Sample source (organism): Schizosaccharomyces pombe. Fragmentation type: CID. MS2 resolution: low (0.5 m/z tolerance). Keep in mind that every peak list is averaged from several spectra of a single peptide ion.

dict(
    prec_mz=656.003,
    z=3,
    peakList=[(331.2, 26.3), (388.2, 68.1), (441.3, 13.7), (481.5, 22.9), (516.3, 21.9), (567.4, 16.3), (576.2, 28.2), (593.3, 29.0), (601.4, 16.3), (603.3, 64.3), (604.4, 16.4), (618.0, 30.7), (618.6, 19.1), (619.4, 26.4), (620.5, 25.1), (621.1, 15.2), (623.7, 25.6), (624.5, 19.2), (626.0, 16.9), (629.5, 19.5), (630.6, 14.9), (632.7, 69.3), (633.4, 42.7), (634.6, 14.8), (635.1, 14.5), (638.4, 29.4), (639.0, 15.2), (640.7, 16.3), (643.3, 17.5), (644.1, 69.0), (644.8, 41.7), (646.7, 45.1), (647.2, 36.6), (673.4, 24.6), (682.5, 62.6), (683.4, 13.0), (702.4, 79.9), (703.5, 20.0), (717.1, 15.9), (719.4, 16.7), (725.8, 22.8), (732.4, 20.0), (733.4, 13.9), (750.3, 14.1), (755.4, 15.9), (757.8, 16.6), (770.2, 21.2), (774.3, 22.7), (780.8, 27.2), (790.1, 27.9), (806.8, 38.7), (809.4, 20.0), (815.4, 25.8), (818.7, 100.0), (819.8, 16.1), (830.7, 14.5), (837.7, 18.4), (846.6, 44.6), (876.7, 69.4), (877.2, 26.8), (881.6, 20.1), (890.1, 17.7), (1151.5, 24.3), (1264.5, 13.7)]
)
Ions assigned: y(3) (331.2) | y(4) (388.2) | y(5) (516.3) | b(10)-H2O^2 (567.4) | b(10)^2 (576.2) | y(6) (603.3) | y(6)+i (604.4) | y(11)^2 (618.0) | b(6) (619.4) | b(11)^2 (632.7) | b(12)-H2O^2 (673.4) | b(12)^2 (682.5) | y(7) (702.4) | y(7)+i (703.5) | b(13)-H2O^2 (717.1) | b(13)^2 (725.8) | b(7) (732.4) | y(14)^2 (774.3) | b(14)^2 (790.1) | b(15)-H2O^2 (809.4) | y(8) (815.4) | b(15)^2 (818.7) | y(16)^2 (881.6) | b(10) (1151.5)
Peptide call: GM[Oxidation]TIEALQQYIVSQGPSK - confident, 99%
Modified residues: oxidation on M2; Protein match: Probable glutamate--tRNA ligase, cytoplasmic (gus1, O13775); Position in protein: 474-491; Residues whose order the peaks leave open: G1-M2, T3-I4, E5-A6, Q8-Y10, P16-K18